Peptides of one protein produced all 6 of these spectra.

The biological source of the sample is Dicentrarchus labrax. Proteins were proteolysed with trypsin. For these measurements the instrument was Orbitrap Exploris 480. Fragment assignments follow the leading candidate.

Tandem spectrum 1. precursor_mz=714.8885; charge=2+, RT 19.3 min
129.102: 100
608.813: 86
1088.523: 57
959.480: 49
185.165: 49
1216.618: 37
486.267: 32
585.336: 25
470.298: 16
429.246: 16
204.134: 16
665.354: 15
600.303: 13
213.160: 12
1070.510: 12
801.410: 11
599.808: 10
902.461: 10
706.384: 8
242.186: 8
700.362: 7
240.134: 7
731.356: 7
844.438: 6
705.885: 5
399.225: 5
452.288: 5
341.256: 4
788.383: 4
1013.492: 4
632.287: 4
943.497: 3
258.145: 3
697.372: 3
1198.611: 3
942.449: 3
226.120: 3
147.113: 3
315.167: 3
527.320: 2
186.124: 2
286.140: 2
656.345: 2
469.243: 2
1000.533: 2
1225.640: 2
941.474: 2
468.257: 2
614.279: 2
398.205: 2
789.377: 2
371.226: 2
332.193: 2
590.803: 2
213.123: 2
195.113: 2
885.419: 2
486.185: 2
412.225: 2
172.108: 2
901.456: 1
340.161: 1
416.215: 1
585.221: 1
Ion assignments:
- y1, 147.113
- y2, 204.134
- y3, 332.193
- y4, 429.246
- y5, 486.267
- y6, 585.336
- y7, 700.362
- y8, 801.410
- y9, 902.461
- y10, 959.480
- y11, 1088.523
- y12, 1216.618
- y12++, 608.813
- y13++, 665.354
- b2, 213.160
- b3, 341.256
- b4, 470.298
- b5, 527.320
- b8, 844.438
- b10, 1000.533
- b12, 1225.640
- y1-H2O, 129.102
- y2-H2O, 186.124
- y3-NH3, 315.167
- y5-NH3, 469.243
- y10-H2O, 941.474
- y10-NH3, 942.449
- y11-H2O, 1070.510
- y12-H2O, 1198.611
- y12-H2O++, 599.808
- y12-NH3++, 600.303
- y13-H2O++, 656.345
- b4-H2O, 452.288
- a2, 185.165
- parent-H2O++, 705.885
- int PQ, 226.120
- int KE-H2O, 240.134
- int IK, 242.186
- int KE, 258.145
- int GPQG, 340.161
- int IKE, 371.226
- int KEGT, 416.215
- parent-H2O++ iso1, 706.384
Ranking:
#1 VIKEGTTDVGPQGK, probability 99%

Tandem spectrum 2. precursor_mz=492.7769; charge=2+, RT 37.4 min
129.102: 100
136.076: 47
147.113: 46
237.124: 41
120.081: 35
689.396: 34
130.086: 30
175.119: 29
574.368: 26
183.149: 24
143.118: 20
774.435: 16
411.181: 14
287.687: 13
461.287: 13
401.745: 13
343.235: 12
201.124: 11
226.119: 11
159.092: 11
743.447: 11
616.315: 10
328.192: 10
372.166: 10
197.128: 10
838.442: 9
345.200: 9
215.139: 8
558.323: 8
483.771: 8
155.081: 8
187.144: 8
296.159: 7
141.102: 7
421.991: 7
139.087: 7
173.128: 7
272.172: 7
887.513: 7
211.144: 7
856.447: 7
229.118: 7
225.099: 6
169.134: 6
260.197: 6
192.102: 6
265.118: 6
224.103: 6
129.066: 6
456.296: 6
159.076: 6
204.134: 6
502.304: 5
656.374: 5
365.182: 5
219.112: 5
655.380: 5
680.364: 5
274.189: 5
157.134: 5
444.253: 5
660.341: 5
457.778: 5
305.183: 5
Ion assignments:
- y1, 147.113
- y2, 204.134
- y3, 305.183
- y4, 461.287
- y5, 574.368
- y5++, 287.687
- y6, 689.396
- y6++, 345.200
- y7++, 401.745
- b3, 296.159
- b4, 411.181
- b6, 680.364
- b8, 838.442
- y1-H2O, 129.102
- y1-NH3, 130.086
- y4-NH3, 444.253
- a2, 155.081
- parent-H2O++, 483.771
Ranking:
#1 (-17.03)-QALDLRTGK, probability 99%

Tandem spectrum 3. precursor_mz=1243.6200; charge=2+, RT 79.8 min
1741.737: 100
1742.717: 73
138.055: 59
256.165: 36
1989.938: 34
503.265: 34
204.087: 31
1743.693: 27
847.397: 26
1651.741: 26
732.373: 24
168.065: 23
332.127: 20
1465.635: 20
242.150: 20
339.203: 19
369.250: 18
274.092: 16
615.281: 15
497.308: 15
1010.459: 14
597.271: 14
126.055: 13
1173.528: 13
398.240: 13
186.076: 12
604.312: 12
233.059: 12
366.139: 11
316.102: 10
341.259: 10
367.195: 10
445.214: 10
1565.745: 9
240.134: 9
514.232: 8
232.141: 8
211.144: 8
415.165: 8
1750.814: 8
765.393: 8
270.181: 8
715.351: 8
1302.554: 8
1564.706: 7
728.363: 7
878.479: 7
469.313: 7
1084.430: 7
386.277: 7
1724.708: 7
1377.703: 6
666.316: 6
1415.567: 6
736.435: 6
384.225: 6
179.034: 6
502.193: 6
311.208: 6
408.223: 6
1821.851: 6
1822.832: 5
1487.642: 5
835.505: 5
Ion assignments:
- y4, 503.265
- y5, 604.312
- y6, 732.373
- y7, 847.397
- y8, 1010.459
- y9, 1173.528
- y10, 1302.554
- y11, 1465.635
- y12, 1564.706
- y13, 1651.741
- y14, 1750.814
- y15, 1821.851
- y17, 1989.938
- b3, 256.165
- b4, 369.250
- b5, 497.308
- b8, 736.435
- b9, 835.505
- y6-NH3, 715.351
- a5, 469.313
- int PAA, 240.134
- int AAV, 242.150
- int GVL, 270.181
- int LQP, 339.203
- int GVLQ, 398.240
Ranking:
#1 VGVLQPAAVSVYEYYDQTPC(+57.02)VK, probability 99%

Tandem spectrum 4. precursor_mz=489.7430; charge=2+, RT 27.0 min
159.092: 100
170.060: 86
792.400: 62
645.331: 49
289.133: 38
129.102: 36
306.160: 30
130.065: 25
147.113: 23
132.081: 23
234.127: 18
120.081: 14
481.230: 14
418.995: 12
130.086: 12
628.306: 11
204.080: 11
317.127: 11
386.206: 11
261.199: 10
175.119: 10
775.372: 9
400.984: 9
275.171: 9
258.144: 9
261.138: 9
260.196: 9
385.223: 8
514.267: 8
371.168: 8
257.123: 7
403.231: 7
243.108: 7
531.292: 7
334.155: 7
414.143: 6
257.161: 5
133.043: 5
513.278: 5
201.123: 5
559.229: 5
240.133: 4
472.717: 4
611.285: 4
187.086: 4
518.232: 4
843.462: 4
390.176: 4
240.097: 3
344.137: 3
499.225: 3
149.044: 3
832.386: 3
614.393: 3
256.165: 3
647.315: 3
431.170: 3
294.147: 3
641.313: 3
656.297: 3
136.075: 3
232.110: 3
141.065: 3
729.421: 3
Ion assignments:
- y1, 147.113
- y2, 275.171
- y3, 403.231
- y4, 531.292
- y5, 645.331
- y6, 792.400
- b2, 334.155
- y1-H2O, 129.102
- y1-NH3, 130.086
- y2-H2O, 257.161
- y2-NH3, 258.144
- y3-NH3, 386.206
- y4-H2O, 513.278
- y4-NH3, 514.267
- y5-NH3, 628.306
- y6-NH3, 775.372
- b3-NH3, 431.170
- b4-NH3, 559.229
- a2, 306.160
- parent-NH3++, 481.230
- int NQ, 243.108
- int QQ, 257.123
- int NQQ, 371.168
- int FNQ, 390.176
- int NQQQ, 499.225
- int FNQQ, 518.232
- imm F, 120.081
- imm W, 159.092
Ranking:
#1 WFNQQQK, probability 99%

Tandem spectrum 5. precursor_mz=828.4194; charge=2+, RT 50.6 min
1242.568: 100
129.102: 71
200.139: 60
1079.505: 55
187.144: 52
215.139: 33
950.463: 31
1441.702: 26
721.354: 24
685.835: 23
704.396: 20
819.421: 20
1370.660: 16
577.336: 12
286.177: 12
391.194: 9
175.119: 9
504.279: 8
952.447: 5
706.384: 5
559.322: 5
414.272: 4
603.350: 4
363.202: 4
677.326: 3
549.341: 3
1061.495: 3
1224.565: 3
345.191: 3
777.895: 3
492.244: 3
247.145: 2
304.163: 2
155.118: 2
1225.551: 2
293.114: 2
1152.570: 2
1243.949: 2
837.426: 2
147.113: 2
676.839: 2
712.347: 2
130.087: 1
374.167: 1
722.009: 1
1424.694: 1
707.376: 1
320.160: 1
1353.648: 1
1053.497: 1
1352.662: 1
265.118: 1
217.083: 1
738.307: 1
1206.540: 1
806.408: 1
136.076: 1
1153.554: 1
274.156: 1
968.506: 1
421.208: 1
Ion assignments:
- y1, 175.119
- y2, 304.163
- y3, 391.194
- y4, 504.279
- y5, 603.350
- y6, 704.396
- y7, 819.421
- y8, 950.463
- y9, 1079.505
- y10, 1242.568
- y11, 1370.660
- y11++, 685.835
- y12, 1441.702
- y12++, 721.354
- y13++, 777.895
- b2, 215.139
- b3, 286.177
- b4, 414.272
- b5, 577.336
- b6, 706.384
- b7, 837.426
- b8, 952.447
- b9, 1053.497
- b10, 1152.570
- b12++, 676.839
- y3-NH3, 374.167
- y9-H2O, 1061.495
- y10-H2O, 1224.565
- y10-NH3, 1225.551
- y11-NH3, 1353.648
- y11-NH3++, 677.326
- y12-H2O++, 712.347
- b5-H2O, 559.322
- a2, 187.144
- a5, 549.341
- int AK, 200.139
- int DT, 217.083
- int YE-CO, 265.118
- int YE, 293.114
- int AKY, 363.202
- int KYE, 421.208
- int AKYE, 492.244
- imm Y, 136.076
Ranking:
#1 TIAKYEMDTVLSER, probability 99%

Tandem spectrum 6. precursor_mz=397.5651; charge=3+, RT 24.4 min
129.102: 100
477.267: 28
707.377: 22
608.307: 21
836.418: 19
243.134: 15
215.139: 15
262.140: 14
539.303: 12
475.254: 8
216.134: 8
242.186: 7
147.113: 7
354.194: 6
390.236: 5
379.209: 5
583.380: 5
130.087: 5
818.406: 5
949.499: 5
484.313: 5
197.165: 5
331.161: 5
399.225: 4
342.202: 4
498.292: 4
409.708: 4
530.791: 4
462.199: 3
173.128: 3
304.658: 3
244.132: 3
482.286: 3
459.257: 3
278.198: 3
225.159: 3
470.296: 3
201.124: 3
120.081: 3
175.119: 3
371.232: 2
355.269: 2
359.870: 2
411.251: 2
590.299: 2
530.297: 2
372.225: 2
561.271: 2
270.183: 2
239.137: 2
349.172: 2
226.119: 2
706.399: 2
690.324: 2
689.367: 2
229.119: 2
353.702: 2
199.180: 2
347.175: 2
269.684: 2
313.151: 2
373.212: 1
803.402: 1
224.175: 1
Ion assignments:
- y1, 147.113
- y2, 262.140
- y3, 390.236
- y4, 477.267
- y4++, 239.137
- y5, 608.307
- y5++, 304.658
- y6, 707.377
- y6++, 354.194
- y7, 836.418
- y8, 949.499
- y8++, 475.254
- y9++, 539.303
- y9+++, 359.870
- b2, 242.186
- b3, 355.269
- b4, 484.313
- b5, 583.380
- y1-H2O, 129.102
- y1-NH3, 130.087
- y2-H2O, 244.132
- y3-H2O, 372.225
- y3-NH3, 373.212
- y4-H2O, 459.257
- y5-H2O, 590.299
- y6-H2O, 689.367
- y7-H2O, 818.406
- y7-H2O++, 409.708
- y9-H2O++, 530.297
- y9-NH3++, 530.791
- b2-H2O, 224.175
- b2-NH3, 225.159
- int EV-CO, 201.124
- int IE-CO, 215.139
- int SK, 216.134
- int EV, 229.119
- int IE, 243.134
- int SKD-H2O, 313.151
- int SKD, 331.161
- int IEV, 342.202
- int MSK, 347.175
- int MSKD, 462.199
- int KIEV, 470.296
Ranking:
#1 LKIEVMSKDK, probability 99%

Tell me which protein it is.
NTR domain-containing protein (A0A8C4F0G1).

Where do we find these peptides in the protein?
WFNQQQK (57-63), LKIEVMSKDK (184-193), TIAKYEMDTVLSER (227-240), VGVLQPAAVSVYEYYDQTPCVK (268-289), VIKEGTTDVGPQGK (370-383), QALDLRTGK (395-403).

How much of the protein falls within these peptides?
76 of 425 residues; coverage 18%.